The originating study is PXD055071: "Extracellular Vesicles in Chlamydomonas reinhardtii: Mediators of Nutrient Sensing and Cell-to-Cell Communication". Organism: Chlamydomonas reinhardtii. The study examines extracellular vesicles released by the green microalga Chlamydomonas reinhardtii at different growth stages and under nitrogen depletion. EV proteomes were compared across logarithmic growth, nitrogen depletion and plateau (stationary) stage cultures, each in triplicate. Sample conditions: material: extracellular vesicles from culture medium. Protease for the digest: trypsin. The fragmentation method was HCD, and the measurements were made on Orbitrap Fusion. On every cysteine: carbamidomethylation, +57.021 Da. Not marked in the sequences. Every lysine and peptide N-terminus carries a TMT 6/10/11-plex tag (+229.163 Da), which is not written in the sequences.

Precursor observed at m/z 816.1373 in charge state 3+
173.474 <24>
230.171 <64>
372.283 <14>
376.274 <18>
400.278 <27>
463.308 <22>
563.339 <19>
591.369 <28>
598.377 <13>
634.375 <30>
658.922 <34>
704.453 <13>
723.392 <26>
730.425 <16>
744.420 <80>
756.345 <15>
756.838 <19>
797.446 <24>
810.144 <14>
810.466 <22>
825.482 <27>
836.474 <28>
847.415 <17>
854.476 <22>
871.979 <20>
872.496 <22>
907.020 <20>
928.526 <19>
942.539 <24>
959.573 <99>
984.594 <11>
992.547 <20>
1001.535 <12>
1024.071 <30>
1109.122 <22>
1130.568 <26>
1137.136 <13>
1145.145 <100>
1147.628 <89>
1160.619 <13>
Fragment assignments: {"y1 +K": 376.27, "y2 +S": 463.31, "y3 +Q": 591.37, "y4 +I": 704.45, "y7 +PSA": 959.57, "y8^2 +K": 658.92, "y11^2 +GFE": 825.48, "y12^2 +Y": 907.02, "y13^2 +A": 942.54, "y14^2 +Y": 1024.07, "b2 +GI": 400.28, "b3 +Y": 563.34, "b4 +A": 634.38, "b5 +Y": 797.45, "b6 +G": 854.48, "b7 +F": 1001.54, "b8 +E": 1130.57, "b9^2 +K": 744.42, "b11^2 +PS": 836.47, "b12^2 +A": 871.98, "b13^2 +I": 928.53, "b14^2 +Q": 992.55, "a2": 372.28, "prec-18^3": 810.14, "prec-17^3": 810.47, "intact tag": 230.17}
Match: GIYAYGFEKPSAIQSK
How sure: 99%
Mods: only the fixed ones | Formula: C106[13C]12H183N22[15N]3O30 | Calculated monoisotopic mass: 2445.3876 Da | Precursor error: +1.0 ppm | Matched intensity: 65% | Cleavages seen: 13 of 15 | From protein: RNA helicase (CHLRE_06g298650v5, A0A2K3DQS2) | Position in protein: 105-120 | Protein's organism: Chlamydomonas reinhardtii | Precursor neutral mass: 2445.390 Da